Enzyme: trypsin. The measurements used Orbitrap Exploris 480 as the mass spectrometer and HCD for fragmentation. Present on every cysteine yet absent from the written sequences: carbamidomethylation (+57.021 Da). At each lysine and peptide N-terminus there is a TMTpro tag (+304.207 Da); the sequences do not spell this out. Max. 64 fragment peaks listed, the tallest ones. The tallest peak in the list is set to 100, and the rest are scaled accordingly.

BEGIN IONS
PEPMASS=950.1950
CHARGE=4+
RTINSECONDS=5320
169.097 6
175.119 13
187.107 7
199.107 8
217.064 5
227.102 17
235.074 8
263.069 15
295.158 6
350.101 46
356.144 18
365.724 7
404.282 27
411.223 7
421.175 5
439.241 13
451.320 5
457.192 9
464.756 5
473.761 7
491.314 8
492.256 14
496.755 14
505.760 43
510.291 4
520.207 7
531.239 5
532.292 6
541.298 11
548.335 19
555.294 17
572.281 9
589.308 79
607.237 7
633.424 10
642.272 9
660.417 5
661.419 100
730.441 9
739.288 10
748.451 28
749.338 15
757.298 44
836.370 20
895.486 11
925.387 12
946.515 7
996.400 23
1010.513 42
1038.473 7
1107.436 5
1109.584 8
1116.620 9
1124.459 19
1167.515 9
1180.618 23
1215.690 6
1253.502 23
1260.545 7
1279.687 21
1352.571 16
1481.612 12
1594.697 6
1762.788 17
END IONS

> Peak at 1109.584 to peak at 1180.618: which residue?
Observed 71.034, residue mass 71.037, matched to alanine (A).

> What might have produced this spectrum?
VSGISM(+15.99)DVAVPEETGQDPALEVEQCSCPPGYR, probability 99%

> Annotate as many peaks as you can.
mz,ion
169.10,int(PA)
175.12,y1
199.11,int(PE-CO)
217.06,int(SM(+15.99)-H2O)
227.10,int(PE)
235.07,int(SM(+15.99))
263.07,int(M(+15.99)D)
295.16,y5 2+
350.10,int(SM(+15.99)D)
356.14,int(PEE)
404.28,b1
411.22,int(PALE)
457.19,int(PEET)
491.31,b2
492.26,y4
510.29,int(PALEV)
548.34,b3
572.28,y5-NH3
589.31,y5
633.42,a4
642.27,int(PEETGQ)
661.42,b4
730.44,b5-H2O
748.45,b5
749.34,y6
836.37,y7
895.49,b6
946.52,b7-CH4SO
996.40,y8
1010.51,b7
1107.44,y9-NH3
1109.58,b8
1116.62,b9-CH4SO
1124.46,y9
1180.62,b9
1215.69,b10-CH4SO
1253.50,y10
1279.69,b10
1352.57,y11
1481.61,y12
1594.70,y13
1762.79,y15

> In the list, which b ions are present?
b1, b2, b3, b4, b5, b6, b7, b8, b9 and b10.

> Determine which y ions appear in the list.
y1, y4, y5, y6, y7, y8, y9, y10, y11, y12, y13 and y15.

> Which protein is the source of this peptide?
Basement membrane-specific heparan sulfate proteoglycan core protein (HSPG2, P98160), residues 1102 to 1133.